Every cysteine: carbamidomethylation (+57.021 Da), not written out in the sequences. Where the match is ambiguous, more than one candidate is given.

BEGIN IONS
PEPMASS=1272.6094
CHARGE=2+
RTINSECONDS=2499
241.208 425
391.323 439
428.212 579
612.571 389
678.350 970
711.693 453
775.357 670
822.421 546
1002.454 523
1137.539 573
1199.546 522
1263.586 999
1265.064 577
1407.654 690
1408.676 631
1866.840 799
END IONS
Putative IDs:
#1 AGAEVIHGSLSDIHTSGHGGQEEQK (prob. 90%)
Elemental formula: C105H166N34O40
Calculated mass: 2543.2001 Da
Precursor error: +1.6 ppm
Matched intensity: 70%
Backbone bonds with an ion: 7 of 24
Organism: Bacillus atrophaeus
Neutral mass: 2543.204 Da
Order not fixed by the main ion series: A1-V5, G8-S9, L10-D12, I13-H18, G19-Q24
Fragment ions:
775.36 → y7
1407.65 → y13
1866.84 → y18
1002.45 → y19(2+)
428.21 → b5
678.35 → b7
822.42 → b9
1137.54 → b12
1199.55 → b24(2+)
1263.59 → prec-H2O(2+)

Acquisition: In terms of species, the sample is from Bacillus atrophaeus ATCC 9372. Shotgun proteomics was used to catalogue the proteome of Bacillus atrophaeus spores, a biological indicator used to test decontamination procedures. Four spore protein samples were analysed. Spore proteins briefly migrated on SDS-PAGE, excised as a single band, trypsin digested, and analysed by LC-MS/MS on a Q Exactive HF. The digesting enzyme was trypsin. Mass spectrometer used: Q Exactive HF.